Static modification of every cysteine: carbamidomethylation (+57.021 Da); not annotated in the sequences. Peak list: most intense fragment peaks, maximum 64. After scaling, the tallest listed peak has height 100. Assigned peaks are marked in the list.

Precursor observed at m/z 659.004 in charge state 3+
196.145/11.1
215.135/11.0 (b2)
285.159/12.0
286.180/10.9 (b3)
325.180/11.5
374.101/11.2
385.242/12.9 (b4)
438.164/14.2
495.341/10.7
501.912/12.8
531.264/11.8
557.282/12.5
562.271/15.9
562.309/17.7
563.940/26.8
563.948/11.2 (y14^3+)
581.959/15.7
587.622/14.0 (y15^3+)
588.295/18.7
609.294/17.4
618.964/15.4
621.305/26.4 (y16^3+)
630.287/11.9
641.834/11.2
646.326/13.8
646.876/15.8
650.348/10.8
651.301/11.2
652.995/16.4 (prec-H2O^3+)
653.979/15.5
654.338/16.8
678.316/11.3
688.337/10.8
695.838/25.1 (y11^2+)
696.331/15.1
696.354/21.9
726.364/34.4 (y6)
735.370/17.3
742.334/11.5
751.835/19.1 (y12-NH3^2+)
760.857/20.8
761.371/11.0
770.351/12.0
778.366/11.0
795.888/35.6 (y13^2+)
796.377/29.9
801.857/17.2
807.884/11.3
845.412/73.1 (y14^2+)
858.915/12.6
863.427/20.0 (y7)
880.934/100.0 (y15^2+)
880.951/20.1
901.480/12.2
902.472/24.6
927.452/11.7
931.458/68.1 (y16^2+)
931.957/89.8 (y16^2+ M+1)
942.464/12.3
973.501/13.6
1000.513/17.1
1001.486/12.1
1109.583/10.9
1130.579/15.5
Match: ITAVAEHNLYHSYSELK (fairly confident, 90%)
Mods: none | Chemical formula: C89H135N23O28 | Theoretical neutral mass: 1973.9847 Da | Intensity explained: 45% | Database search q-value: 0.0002 | Source protein: tRNA-guanine(15) transglycosylase (NEF87_002806, A0ABY6HSY1) | Organism: Candidatus Lokiarchaeum | Measured neutral mass: 1973.990 Da

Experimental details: Organism: Candidatus Lokiarchaeum ossiferum. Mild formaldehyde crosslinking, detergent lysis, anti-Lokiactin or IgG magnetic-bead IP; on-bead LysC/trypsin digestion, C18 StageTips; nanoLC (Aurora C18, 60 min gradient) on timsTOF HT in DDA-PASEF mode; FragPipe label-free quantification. Recorded for this sample: material: formaldehyde-crosslinked cell lysate; treatment: anti-Lokiactin antibody pull-down; extract: immunoprecipitation, on-bead digest. Proteins were digested with trypsin. Mass spectrometer: timsTOF HT.